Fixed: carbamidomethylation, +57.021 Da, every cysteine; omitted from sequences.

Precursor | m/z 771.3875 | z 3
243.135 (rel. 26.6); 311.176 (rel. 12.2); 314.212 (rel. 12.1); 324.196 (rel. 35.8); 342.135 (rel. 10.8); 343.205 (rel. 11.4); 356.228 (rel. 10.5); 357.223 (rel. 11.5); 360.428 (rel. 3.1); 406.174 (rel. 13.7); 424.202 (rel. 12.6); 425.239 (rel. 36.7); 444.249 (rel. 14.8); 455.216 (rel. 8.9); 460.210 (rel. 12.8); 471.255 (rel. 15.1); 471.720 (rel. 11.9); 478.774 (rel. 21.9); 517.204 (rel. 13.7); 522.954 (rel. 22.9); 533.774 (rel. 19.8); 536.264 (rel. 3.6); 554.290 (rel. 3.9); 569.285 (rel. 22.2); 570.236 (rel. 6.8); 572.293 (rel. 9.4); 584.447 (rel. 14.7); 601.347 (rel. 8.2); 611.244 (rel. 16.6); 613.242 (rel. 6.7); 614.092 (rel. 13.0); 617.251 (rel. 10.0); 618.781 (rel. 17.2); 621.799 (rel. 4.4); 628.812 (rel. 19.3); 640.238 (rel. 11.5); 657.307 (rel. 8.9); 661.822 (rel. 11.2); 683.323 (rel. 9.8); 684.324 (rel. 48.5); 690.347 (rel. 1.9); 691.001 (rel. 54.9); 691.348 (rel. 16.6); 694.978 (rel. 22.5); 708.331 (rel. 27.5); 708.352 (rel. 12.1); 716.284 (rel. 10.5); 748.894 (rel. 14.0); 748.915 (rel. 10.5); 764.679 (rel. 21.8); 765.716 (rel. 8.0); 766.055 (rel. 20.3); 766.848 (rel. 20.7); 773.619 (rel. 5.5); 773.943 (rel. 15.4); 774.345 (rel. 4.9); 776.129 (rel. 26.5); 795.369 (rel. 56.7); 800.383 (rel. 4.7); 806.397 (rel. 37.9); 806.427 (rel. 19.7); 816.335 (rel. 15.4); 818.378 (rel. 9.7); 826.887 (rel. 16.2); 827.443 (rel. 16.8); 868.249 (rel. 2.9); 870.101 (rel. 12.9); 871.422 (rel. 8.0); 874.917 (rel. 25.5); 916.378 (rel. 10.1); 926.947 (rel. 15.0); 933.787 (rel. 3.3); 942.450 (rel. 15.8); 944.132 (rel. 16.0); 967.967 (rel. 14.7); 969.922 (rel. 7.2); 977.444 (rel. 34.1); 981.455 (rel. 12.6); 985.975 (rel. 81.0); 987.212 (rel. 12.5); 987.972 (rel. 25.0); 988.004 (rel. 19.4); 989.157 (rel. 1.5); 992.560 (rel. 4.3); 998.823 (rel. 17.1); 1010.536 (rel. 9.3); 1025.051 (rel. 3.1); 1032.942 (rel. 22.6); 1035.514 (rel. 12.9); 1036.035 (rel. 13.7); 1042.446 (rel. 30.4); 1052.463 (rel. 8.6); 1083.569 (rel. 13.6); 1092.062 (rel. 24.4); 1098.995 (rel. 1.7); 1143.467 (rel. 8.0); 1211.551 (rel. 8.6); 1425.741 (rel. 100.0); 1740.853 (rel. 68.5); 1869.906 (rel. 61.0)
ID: ELVTEEDAAAEAGAKPEAAAAAAR - 90%
Modifications: none | Elemental formula: C96H158N28O38 | Theoretical neutral mass: 2311.1292 Da | Error: +5.0 ppm | Backbone bonds with an ion: 11 of 23 | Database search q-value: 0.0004 | Measured neutral mass: 2311.141 Da | Residues the ladder does not order: A9-A12, G13-K15, P16-E17, A18-R24
Fragment matches: y16 = 1425.741, y21(2+) = 985.975, y19 = 1740.853, y20 = 1869.906, y18(2+) = 806.397, b4-H2O = 425.239, b3-H2O = 324.196, y21-NH3(2+) = 977.444, b2 = 243.135, y23(2+) = 1092.062, parent-NH3(3+) isotope = 766.055, y9 = 827.443, y20-NH3(2+) = 926.947, y17(2+) = 748.894, y12 = 1083.569, y22(2+) = 1035.514, a3 = 314.212, b6-H2O = 683.323, b5 = 572.293, b12-H2O = 1211.551, y7 = 601.347, parent-NH3(3+) = 765.716, b5-H2O = 554.290

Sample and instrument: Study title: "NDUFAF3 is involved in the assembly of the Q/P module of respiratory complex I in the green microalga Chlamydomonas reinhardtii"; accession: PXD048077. Sample: Chlamydomonas reinhardtii. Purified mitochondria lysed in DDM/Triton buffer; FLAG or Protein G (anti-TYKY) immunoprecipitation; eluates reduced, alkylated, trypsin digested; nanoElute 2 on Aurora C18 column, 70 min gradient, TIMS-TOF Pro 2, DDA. The proteins had been digested by trypsin. Data were collected on Q Exactive.